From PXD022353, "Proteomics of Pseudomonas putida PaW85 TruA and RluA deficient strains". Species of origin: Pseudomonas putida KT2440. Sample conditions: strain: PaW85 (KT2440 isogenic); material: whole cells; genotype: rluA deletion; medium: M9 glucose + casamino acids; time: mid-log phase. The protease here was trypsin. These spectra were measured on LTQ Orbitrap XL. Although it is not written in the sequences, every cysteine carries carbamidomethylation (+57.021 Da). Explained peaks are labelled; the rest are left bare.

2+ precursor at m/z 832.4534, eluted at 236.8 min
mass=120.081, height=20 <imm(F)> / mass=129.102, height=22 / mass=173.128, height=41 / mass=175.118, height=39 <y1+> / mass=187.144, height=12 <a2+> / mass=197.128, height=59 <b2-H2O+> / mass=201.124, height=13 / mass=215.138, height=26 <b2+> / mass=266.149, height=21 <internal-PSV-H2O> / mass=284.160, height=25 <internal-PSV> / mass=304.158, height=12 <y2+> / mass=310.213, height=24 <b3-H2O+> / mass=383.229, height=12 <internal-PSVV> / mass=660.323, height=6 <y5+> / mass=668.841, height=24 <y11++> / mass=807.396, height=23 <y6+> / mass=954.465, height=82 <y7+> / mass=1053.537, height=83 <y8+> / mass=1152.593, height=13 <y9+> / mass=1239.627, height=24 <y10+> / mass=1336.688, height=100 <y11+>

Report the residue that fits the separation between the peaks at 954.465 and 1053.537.
The step is 99.072; valine (V) has residue mass 99.068 and matches it.

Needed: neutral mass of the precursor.
1662.892 Da, where the mass equals 2 times (m/z − 1.00728).

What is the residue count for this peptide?
Residues: 14.

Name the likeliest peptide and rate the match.
ITLPSVVFFNIEER (0.85); alternatively ITLPSVVFFNLEER (0.15)
These differ only by I and L, which have the same mass.

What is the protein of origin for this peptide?
DnaK protein (PP_4849, Q88DH6), residues 39 to 52.

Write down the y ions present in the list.
y1, y2, y5, y6, y7, y8, y9, y10 and y11.

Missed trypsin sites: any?
None.

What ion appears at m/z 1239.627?
m/z 1239.627 is labelled y10+, which refers to the last 10 residues (SVVFFNIEER), charge 1+.